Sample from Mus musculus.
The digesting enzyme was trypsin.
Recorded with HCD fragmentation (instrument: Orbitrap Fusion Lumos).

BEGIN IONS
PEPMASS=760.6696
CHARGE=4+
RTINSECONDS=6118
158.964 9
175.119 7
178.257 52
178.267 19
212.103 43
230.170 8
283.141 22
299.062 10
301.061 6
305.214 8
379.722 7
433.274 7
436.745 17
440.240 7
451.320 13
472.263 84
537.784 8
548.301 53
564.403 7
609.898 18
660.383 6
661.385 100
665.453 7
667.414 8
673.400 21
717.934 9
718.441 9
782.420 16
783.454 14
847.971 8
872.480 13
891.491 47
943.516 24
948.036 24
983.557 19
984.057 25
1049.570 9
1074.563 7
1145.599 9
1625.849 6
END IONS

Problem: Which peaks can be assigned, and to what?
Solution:
175.119,y1+
673.400,y6+
609.898,y8++
667.414,y9++
717.934,y10++
783.454,y11++
847.971,y12++
891.491,y13++
948.036,y14++
983.557,y15++
433.274,b1+
548.301,b2+
661.385,b3+
872.480,b5+
943.516,b6+
1074.563,b7+
1145.599,b8+
212.103,int(PN)
283.141,int(PNA)
718.441,int(DK[+304.2071]LG)
305.214,tag ion
984.057,y15++ isotope

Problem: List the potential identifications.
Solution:
* [+304.2071]-QDLPNAMAISEMTDK[+304.2071]LGLQSLR | confident

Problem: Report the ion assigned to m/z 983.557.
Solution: Assignment for m/z 983.557: y15++, i.e. the last 15 residues (AISEMTDKLGLQSLR), charge 2+.

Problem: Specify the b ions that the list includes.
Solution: b1, b2, b3, b5, b6, b7 and b8.

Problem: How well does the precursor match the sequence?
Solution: Error in ppm: +3.4 (calculated m/z 760.6670).